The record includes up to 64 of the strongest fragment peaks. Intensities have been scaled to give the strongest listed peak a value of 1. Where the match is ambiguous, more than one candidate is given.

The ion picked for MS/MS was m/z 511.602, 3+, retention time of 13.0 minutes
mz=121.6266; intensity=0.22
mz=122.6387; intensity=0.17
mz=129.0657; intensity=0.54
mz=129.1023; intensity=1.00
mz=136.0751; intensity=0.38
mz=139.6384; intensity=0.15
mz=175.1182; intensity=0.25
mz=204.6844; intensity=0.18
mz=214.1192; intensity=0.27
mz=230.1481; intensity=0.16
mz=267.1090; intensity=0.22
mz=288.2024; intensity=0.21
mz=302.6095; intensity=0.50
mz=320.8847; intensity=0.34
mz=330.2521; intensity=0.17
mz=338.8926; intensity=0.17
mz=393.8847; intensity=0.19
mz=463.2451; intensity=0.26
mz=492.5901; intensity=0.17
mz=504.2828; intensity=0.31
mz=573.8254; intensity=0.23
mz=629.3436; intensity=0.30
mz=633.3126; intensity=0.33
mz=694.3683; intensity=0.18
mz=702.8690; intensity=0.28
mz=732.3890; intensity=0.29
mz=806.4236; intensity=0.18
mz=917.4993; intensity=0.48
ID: GAEETKGKVESELR
Confidence: confident
Modifications: none; Chemical formula: C63H109N19O25; Theoretical neutral mass: 1531.7842 Da; Bond coverage: 9 of 13; From protein: ATP synthase subunit d, mitochondrial (ASPBRDRAFT_46373, A0A1L9UBK4); Location: 102-115; Protein's organism: Aspergillus brasiliensis; Precursor neutral mass: 1531.784 Da; Residues the ladder does not order: T5-K6, G7-K8, S11-E12
Fragment ions:
175.12,y1 +R
288.20,y2 +L
504.28,y4 +SE
633.31,y5 +E
732.39,y6 +V
917.50,y8 +GK
573.83,y10 2+ +TK
702.87,y12 2+ +EE
492.59,y13 3+ +A
129.07,b2 +GA
629.34,y11-H2O 2+
230.15,int. TK

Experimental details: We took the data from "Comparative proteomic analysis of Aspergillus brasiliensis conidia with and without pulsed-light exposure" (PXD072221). Sample source (organism): Aspergillus brasiliensis CBS 101740. Experimental condition: strain: CBS 101740; material: conidia; treatment: untreated control; dose: 0 J/cm2. The protease here was trypsin. Note that the instrument was Q Exactive HF.